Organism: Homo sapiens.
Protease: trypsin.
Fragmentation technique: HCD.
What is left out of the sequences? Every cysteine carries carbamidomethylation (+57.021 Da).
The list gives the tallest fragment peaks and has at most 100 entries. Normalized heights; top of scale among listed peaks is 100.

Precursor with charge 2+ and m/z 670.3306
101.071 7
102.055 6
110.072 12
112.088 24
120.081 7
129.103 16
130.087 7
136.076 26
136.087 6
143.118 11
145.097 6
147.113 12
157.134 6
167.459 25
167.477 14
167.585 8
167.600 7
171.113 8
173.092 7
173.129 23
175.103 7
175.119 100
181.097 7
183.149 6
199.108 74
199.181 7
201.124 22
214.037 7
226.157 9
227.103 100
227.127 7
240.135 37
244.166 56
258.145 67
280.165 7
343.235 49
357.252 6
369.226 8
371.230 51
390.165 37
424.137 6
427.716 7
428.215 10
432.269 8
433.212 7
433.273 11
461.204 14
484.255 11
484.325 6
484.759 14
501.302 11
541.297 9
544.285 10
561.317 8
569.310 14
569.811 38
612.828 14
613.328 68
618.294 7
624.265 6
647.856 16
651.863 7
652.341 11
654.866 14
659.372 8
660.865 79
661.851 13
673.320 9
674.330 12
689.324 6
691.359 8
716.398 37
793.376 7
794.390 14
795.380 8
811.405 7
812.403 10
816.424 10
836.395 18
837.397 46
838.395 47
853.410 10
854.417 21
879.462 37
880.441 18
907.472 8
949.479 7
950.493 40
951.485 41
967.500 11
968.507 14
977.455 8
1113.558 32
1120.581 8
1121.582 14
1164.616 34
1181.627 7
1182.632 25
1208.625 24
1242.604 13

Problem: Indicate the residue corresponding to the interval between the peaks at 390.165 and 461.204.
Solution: For a gap of 71.039, the match is alanine (A), with residue mass 71.037.

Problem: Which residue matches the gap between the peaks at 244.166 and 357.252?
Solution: Measured gap 113.086 versus residue mass 113.084: a match to leucine or isoleucine (L/I).

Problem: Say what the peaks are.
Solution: E immonium = 102.055, y(1)-H2O = 129.103, y(1)-NH3 = 130.087, Y immonium = 136.076, y(1) = 147.113, a(2) = 199.108, y(2)-H2O = 226.157, b(2) = 227.103, internal GSL-H2O = 240.135, y(2) = 244.166, internal GSL = 258.145, y(3) = 357.252, b(3) = 390.165, a(4) = 433.212, b(4) = 461.204, y(5) = 501.302, b(5) = 624.265, y(7) = 659.372, y(8) = 716.398, y(9) = 879.462, y(10) = 950.493, y(11) = 1113.558, y(12) = 1242.604

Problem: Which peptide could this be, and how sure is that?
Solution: PEYAYGSAGSLPK (99%)

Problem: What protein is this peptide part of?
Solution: Peptidyl-prolyl cis-trans isomerase FKBP5 (FKBP5, Q13451), residues 109 to 121.

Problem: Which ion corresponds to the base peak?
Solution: m/z 227.103 corresponds to b(2), i.e. the first 2 residues (PE), charge 1+.

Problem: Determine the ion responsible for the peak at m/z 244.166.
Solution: Ion y(2) is the peak at m/z 244.166: the last 2 residues (PK), charge 1+.